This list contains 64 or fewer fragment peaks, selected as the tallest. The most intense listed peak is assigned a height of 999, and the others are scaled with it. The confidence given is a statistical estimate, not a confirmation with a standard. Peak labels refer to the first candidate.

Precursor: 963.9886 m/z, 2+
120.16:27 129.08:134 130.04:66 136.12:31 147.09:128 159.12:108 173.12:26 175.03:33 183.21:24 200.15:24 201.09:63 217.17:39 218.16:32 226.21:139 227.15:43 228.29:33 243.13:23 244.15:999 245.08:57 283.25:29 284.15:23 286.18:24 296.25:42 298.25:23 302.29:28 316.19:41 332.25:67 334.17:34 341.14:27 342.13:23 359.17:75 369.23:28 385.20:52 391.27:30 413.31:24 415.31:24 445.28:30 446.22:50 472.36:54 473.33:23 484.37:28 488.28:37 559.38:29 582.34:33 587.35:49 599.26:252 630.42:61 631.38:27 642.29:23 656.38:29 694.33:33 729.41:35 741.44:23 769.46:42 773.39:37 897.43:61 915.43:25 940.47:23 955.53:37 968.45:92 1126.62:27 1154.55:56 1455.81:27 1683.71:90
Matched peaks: {"147.09": "y1 +K", "244.15": "y2 +P", "359.17": "y3 +D", "472.36": "y4 +L", "587.35": "y5 +D", "773.39": "y6 +W", "385.20": "b3 +RVE", "484.37": "b4 +V", "599.26": "b5 +D", "656.38": "b6 +G", "769.46": "b7 +I", "897.43": "b8 +Q", "968.45": "b9 +A", "1154.55": "b10 +W", "1455.81": "b12 +WD", "1683.71": "b14 +LD", "226.21": "y2-H2O", "341.14": "y3-H2O", "582.34": "b5-NH3", "741.44": "a7", "940.47": "a9", "1126.62": "a10", "129.08": "a1 or y1-H2O", "159.12": "W immonium", "473.33": "y4 13C"}
Rank 1: RVEVDGIQAWWDLDPK
Match probability: 98%
Other candidates: n/a
Modified residues: none
Theoretical neutral mass: 1925.9636 Da
Explained intensity: 66%
Bonds covered: 13 of 15
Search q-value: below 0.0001
Order not shown by the fragments: R1-E3

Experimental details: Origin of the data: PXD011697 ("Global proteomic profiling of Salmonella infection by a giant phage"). Experimental condition: organism: Salmonella enterica serovar Typhimurium; material: cells; medium: M9CA medium with glucose. For digestion, trypsin was used. Instrument: Orbitrap Fusion Lumos. Expect fragment mass errors of up to 0.5 m/z.